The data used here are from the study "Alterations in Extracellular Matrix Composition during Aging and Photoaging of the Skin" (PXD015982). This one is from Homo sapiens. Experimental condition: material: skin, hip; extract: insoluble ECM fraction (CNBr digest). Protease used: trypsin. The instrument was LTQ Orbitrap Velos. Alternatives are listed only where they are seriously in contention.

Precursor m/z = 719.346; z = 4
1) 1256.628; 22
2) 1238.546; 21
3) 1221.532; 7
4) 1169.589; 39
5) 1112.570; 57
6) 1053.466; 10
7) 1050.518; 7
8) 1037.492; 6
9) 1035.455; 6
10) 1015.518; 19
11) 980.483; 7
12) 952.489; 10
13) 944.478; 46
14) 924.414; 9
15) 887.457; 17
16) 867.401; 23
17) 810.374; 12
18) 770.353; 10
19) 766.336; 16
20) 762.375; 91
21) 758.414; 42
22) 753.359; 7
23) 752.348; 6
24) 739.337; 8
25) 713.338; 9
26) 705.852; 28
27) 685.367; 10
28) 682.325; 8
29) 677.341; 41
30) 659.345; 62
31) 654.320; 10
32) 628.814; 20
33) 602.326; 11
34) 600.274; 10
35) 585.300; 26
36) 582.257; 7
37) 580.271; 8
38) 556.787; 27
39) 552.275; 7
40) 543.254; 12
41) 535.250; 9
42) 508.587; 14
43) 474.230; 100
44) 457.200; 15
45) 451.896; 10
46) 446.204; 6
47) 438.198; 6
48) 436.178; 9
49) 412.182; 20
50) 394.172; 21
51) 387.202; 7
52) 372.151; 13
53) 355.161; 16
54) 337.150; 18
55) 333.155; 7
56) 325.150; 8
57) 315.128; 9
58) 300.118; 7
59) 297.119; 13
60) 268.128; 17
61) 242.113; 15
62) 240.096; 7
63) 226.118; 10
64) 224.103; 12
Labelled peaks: y4 at 474.230 | y16^2 at 762.375 | y6 at 659.345 | y11 at 1112.570 | y9 at 944.478 | y7 at 758.414 | y14^2 at 677.341 | y12 at 1169.589 | y15^2 at 705.852 | y11^2 at 556.787 | y12^2 at 585.300 | y13 at 1256.628 | b13 at 1238.546 | y13^2 at 628.814 | int. EQGP at 412.182 | y10 at 1015.518 | int. GPP[Oxidation] at 268.128 | y8 at 887.457 | int. P[Oxidation]GPS at 355.161 | y4-NH3 at 457.200 | int. GPS at 242.113 | y16^3 at 508.587 | b4 at 372.151 | b3-H2O at 297.119 | int. GPS-H2O at 224.103 | int. PP[Oxidation]GFQ at 543.254 | y5 at 602.326 | y14^3 at 451.896 | int. PP[Oxidation]GFQG at 600.274 | int. GPA at 226.118 | b11 at 1053.466 | b3 at 315.128 | int. PP[Oxidation]GPP[Oxidation]G at 535.250 | int. GPP[Oxidation]G at 325.150 | int. GFQ at 333.155 | int. P[Oxidation]GE at 300.118 | b6 at 582.257 | b11-H2O at 1035.455 | int. P[Oxidation]GFQ at 446.204 | int. P[Oxidation]GPP[Oxidation]G at 438.198
Putative peptide: GEQGPP[Oxidation]GPP[Oxidation]GFQGLP[Oxidation]GPSGPAGEVGKP[Oxidation]GER, probability 0.60
Measured neutral mass: 2873.355 Da